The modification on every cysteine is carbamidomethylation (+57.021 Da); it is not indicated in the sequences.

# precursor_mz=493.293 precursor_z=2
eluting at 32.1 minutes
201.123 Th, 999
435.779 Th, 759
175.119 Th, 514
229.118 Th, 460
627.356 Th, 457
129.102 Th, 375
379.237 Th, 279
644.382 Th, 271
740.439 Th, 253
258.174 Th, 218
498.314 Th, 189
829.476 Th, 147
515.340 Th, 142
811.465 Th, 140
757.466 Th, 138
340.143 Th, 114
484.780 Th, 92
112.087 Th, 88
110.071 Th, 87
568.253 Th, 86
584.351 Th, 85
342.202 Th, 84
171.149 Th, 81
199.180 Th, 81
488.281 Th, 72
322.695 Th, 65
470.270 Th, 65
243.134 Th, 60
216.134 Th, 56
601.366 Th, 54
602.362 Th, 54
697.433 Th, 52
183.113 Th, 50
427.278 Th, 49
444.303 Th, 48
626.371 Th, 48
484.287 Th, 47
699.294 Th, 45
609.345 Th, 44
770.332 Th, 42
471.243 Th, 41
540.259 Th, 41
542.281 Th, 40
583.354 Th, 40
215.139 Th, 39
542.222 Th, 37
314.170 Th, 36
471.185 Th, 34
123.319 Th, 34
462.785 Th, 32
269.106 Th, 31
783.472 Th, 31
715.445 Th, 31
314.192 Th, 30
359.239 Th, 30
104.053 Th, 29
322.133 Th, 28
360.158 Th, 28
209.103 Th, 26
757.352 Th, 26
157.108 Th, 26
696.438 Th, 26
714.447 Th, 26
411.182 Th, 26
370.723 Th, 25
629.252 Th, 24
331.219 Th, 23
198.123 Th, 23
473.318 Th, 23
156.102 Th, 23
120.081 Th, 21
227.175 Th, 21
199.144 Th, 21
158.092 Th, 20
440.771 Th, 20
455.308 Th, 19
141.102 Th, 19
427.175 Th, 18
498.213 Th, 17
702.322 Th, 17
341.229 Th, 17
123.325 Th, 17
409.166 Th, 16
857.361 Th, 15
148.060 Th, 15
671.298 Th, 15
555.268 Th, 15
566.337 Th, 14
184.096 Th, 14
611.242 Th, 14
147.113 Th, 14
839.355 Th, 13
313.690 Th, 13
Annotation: 175.119 = y1 | 331.219 = y2 | 444.303 = y3 | 515.340 = y4 | 258.174 = y4++ | 644.382 = y5 | 322.695 = y5++ | 757.466 = y6 | 379.237 = y6++ | 435.779 = y7++ | 229.118 = b2 | 342.202 = b3 | 471.243 = b4 | 542.281 = b5 | 811.465 = b7 | 157.108 = y1-H2O | 158.092 = y1-NH3 | 314.192 = y2-NH3 | 427.278 = y3-NH3 | 498.314 = y4-NH3 | 626.371 = y5-H2O | 627.356 = y5-NH3 | 313.690 = y5-H2O++ | 740.439 = y6-NH3 | 370.723 = y6-NH3++ | 201.123 = a2 | 783.472 = a7 | 484.287 = parent-H2O++ | 484.780 = parent-NH3++ | 199.180 = LI-CO internal | 215.139 = IE-CO internal | 227.175 = LI internal | 243.134 = IE internal | 314.170 = IEA internal | 341.229 = AIR internal | 470.270 = EAIR internal | 112.087 = immonium R-NH3
Proposed sequence: DLIEAIRR
How sure: confident
Modifications: none
Calculated monoisotopic mass: 984.5716 Da
Intensity explained: 71%
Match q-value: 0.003
Protein match: Migration and invasion enhancer 1 (MIEN1, Q9BRT3)
Residues: 88-95
Order not fixed by the main ion series: none

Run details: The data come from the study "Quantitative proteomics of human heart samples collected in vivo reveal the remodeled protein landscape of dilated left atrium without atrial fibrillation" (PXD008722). Biological source: Homo sapiens. Conditions of this sample: material: right atrium biopsy; clinical group: mitral valve regurgitation; fraction: 2. Protease for the digest: trypsin. How were the spectra acquired? On Q Exactive, using HCD.